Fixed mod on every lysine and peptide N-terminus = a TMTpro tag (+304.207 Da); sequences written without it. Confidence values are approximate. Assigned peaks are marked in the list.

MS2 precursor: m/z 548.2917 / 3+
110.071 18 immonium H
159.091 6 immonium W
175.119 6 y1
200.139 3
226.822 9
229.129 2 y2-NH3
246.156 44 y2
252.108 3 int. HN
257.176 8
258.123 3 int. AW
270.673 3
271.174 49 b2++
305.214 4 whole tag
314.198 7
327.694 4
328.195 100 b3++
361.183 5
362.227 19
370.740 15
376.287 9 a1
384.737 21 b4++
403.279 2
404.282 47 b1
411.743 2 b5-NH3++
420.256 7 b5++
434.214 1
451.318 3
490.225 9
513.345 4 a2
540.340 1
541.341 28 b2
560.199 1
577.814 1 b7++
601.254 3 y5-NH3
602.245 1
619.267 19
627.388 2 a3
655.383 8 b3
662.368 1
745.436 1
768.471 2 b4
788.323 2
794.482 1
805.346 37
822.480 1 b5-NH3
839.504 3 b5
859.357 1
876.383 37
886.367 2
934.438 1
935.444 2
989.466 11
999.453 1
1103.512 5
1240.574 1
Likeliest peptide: VHNLAWEENAR
Confidence: 0.99
Other candidates: none close
PTMs: only the fixed ones; Theoretical neutral mass: 1641.8548 Da; Explained intensity: 64%; Cleavages seen: 8 of 10; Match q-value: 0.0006; Residues whose order the peaks leave open: W6-E7, E8-N9

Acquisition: The digesting enzyme was trypsin. The measurements were made on Orbitrap Fusion Lumos.